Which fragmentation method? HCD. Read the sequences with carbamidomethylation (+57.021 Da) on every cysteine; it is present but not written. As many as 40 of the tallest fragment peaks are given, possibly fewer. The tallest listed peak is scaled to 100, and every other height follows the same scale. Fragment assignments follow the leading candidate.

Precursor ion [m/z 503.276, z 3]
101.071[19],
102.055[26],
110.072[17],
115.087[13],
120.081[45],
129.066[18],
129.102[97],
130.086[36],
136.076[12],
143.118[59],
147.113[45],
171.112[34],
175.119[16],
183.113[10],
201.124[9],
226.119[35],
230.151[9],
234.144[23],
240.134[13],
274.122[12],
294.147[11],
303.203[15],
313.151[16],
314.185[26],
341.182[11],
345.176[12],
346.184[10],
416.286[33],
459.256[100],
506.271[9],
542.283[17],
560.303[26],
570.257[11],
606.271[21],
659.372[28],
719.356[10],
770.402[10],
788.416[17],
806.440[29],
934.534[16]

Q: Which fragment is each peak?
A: 147.113 y(1) +K, 303.203 y(3) +GV, 416.286 y(4) +L, 659.372 y(6) +QD, 806.440 y(7) +F, 934.534 y(8) +K, 171.112 b(2) +VA, 345.176 b(4) +SS, 129.102 y(1)-H2O, 130.086 y(1)-NH3, 459.256 y(8)-NH3++, 240.134 b(3)-H2O, 143.118 a(2), 230.151 a(3), 101.071 immonium Q, 120.081 immonium F

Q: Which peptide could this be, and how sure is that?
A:
- VASSTQKFQDLGVK (confidence 99%)
Probably co-isolated: M(ox)GKLCIEVTPQSK/3 at m/z 502.93, with 234.144 y(2), 560.303 y(5), 606.271 b(5), 719.356 b(6), 788.416 y(7)